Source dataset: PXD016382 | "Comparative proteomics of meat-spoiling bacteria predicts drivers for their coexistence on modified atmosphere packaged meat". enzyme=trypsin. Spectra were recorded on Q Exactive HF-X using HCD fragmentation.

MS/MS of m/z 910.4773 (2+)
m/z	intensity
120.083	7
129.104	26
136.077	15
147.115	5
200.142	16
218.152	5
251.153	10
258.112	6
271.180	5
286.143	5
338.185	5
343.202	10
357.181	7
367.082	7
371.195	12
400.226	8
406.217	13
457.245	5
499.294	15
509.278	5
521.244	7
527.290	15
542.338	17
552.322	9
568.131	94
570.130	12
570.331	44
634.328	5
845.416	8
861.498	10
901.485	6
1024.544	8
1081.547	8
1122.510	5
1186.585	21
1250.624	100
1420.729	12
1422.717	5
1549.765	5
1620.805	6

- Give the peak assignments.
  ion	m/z
y11	1250.62
b6	570.33
y1-H2O	129.10
a6	542.34
b2	200.14
imm Y	136.08
y4	406.22
y13	1420.73
int(AEGI)	371.20
b6-H2O	552.32
b4	400.23
y5	521.24
int(EIN)	357.18
int(AEG)	258.11
y15	1620.81
b5	457.25
int(LDG)	286.14
y2	218.15
y1	147.12
b3	271.18
y6	634.33
y14	1549.77

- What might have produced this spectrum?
  AKAEGIPEINYLDGMAK, 0.99

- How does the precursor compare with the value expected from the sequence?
  Theory gives m/z 910.4666; the error is then +11.8 ppm.

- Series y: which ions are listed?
  y1, y2, y4, y5, y6, y11, y13, y14 and y15.

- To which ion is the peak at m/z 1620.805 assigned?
  The peak at m/z 1620.805 belongs to y15, i.e. the last 15 residues (AEGIPEINYLDGMAK), charge 1+.